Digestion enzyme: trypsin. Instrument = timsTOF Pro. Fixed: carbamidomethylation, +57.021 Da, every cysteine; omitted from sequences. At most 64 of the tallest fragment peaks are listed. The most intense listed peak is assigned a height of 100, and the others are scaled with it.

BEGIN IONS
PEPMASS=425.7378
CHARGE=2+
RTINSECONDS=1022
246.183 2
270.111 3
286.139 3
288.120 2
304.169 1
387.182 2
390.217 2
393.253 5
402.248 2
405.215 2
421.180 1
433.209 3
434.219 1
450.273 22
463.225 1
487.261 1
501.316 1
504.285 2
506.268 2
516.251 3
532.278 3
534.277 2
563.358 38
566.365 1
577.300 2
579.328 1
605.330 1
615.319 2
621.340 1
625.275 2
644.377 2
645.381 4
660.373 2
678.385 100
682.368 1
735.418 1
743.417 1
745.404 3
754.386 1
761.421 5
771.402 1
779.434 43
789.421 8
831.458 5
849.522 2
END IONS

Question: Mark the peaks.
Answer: y2 at 246.18, b3-H2O at 270.11, int(DIG) at 286.14, b3 at 288.12, int(GFV) at 304.17, y7++ at 390.22, y3 at 393.25, int(DIGF) at 433.21, y4 at 450.27, y5 at 563.36, y6-H2O at 660.37, y6 at 678.39, y7-H2O at 761.42, y7 at 779.43

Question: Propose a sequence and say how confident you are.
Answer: ATDIGFVK
How sure: very strong, 99%
Next best: -

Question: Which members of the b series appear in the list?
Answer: b3.

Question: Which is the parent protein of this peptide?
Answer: 40S ribosomal protein S29 (AM587_10014558, A0A0W8BYX3), residues 45 to 52; the same sequence is also encoded elsewhere (other genes: 1).